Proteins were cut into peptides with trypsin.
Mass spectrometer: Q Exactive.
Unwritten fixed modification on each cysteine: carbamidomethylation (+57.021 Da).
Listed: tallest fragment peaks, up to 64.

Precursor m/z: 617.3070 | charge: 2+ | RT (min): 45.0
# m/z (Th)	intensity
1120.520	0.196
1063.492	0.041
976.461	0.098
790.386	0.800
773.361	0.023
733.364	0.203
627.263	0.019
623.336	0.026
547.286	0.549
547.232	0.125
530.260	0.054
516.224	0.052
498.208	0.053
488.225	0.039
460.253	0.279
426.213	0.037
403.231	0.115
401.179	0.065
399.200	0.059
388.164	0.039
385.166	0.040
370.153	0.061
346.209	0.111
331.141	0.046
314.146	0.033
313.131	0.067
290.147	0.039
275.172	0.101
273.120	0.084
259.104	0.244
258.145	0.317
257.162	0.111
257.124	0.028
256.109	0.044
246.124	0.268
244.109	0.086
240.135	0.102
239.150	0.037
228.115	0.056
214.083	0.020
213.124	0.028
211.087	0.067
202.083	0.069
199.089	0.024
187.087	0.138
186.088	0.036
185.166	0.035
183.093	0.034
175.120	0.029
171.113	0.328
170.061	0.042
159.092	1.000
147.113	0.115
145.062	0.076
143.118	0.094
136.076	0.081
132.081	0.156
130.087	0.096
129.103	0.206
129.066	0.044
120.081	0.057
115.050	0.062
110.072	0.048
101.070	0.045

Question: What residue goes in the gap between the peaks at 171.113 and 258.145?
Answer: The spacing of 87.032 matches serine (S), whose residue mass is 87.032.

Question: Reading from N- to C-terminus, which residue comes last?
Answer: Lysine, symbol K.

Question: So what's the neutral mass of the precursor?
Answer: 1232.599 Da, obtained as 2 × (m/z − 1.00728).

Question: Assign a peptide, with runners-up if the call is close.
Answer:
1. IGSWGWSGGAQK	confident, 99%

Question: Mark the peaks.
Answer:
  101.07 Imm-Q
  115.05 GG internal
  129.07 GA internal
  129.10 y1-H2O
  130.09 y1-NH3
  143.12 a2
  145.06 GS internal
  147.11 y1
  159.09 Imm-W
  171.11 b2
  186.09 GGA internal
  202.08 SGG internal
  240.14 b3-H2O
  244.11 WG internal
  257.12 GAQ internal
  257.16 y2-H2O
  258.15 b3
  273.12 SGGA internal
  275.17 y2
  313.13 GSW-H2O internal
  314.15 GGAQ internal
  331.14 GSW internal
  346.21 y3
  388.16 GSWG internal
  403.23 y4
  426.21 b4-H2O
  460.25 y5
  530.26 y6-NH3
  547.29 y6
  733.36 y7
  773.36 y8-NH3
  790.39 y8
  976.46 y9
  1063.49 y10
  1120.52 y11